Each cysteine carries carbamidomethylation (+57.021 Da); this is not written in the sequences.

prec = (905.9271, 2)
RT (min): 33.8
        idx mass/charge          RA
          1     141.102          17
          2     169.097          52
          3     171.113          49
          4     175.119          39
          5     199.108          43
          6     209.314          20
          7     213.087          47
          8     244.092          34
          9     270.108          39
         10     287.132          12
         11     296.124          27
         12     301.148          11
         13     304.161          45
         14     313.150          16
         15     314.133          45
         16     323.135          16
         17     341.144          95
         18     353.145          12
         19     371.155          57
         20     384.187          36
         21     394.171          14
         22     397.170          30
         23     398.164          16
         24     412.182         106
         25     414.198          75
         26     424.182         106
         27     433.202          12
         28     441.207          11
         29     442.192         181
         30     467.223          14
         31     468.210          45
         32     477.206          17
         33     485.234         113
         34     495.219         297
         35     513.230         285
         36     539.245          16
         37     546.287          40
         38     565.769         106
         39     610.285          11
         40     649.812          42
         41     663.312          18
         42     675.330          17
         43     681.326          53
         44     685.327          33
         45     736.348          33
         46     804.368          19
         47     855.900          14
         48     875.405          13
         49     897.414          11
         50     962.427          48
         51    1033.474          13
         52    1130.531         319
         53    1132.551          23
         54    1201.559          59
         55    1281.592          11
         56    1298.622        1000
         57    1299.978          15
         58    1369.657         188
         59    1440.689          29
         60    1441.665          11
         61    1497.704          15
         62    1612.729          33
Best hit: TPDGAAPAPASAEEIEER (0.99)
Modified residues: none; Monoisotopic mass: 1809.8381 Da; Error: +0.9 ppm; Intensity explained: 91%; Cleavages seen: 16 of 17; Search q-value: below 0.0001; Species: Amycolatopsis mediterranei; Neutral mass: 1809.840 Da; Residues whose order the peaks leave open: T1-P2
What each peak is:
141.102: int AP-CO
169.097: int AP
171.113: a2
175.119: y1
199.108: b2
213.087: int PD
244.092: int DGA
270.108: int PDG
287.132: y2-NH3
296.124: b3-H2O
304.161: y2
314.133: b3
341.144: int PDGA
353.145: b4-H2O
371.155: b4
412.182: int PDGAA
414.198: a5
424.182: b5-H2O
433.202: y3
442.192: b5
485.234: a6
495.219: b6-H2O
513.230: b6
546.287: y4
565.769: y10 2+
610.285: b7
649.812: y12 2+
663.312: b8-H2O
675.330: y5
681.326: b8
685.327: y13 2+
804.368: y6
875.405: y7
897.414: parent-NH3 2+
962.427: y8
1033.474: y9
1130.531: y10
1201.559: y11
1281.592: y12-NH3
1298.622: y12
1369.657: y13
1440.689: y14
1497.704: y15
1612.729: y16

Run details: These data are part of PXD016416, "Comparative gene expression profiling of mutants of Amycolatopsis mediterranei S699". The sample was prepared from Amycolatopsis mediterranei S699. The sample: material: cells. The proteins had been digested by trypsin. The experiment used Q Exactive as its mass spectrometer.